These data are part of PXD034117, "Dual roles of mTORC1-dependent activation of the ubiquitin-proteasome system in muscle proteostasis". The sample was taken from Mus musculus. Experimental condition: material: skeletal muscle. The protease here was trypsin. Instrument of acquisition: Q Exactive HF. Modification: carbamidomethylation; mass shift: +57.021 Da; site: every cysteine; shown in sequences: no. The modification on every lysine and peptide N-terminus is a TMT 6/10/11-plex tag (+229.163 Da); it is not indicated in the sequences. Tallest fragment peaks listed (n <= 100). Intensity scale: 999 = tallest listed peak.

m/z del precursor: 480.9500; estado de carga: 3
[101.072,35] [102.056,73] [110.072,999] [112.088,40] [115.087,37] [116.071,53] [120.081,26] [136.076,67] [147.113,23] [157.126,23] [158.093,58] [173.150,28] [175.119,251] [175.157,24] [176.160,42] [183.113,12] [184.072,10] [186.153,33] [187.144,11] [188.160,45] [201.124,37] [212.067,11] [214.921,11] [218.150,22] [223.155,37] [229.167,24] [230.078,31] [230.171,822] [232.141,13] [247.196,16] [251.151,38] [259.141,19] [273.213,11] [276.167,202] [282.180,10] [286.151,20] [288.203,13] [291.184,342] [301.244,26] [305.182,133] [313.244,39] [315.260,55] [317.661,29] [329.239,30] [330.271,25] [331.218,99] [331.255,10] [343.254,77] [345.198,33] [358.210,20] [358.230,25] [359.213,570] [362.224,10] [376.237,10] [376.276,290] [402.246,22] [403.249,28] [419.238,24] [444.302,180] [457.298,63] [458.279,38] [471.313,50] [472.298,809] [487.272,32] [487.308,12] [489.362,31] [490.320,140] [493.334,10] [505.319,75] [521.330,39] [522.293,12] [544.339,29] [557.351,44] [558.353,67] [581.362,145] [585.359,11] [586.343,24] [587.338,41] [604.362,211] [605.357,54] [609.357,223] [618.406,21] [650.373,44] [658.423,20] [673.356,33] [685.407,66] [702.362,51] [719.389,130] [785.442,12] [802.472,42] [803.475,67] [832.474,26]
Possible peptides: {"ELHLDNNK": "90%"}
Chemical formula: C57[13C]8H107N15[15N]2O19; Calculated monoisotopic mass: 1439.8138 Da; Precursor error: +9.9 ppm; Explained intensity: 64%; Bond coverage: 7 of 7; Precursor neutral mass: 1439.828 Da
Explained peaks:
102.056,immonium E
110.072,immonium H
223.155,int LH-CO
230.078,int DN
230.171,cleaved tag
251.151,int LH
305.182,b3^2
331.218,a1
359.213,b1
376.276,y1
419.238,b5^2
444.302,a2
472.298,b2
490.320,y2
581.362,a3
587.338,y3-NH3
604.362,y3
609.357,b3
702.362,y4-NH3
719.389,y4
832.474,y5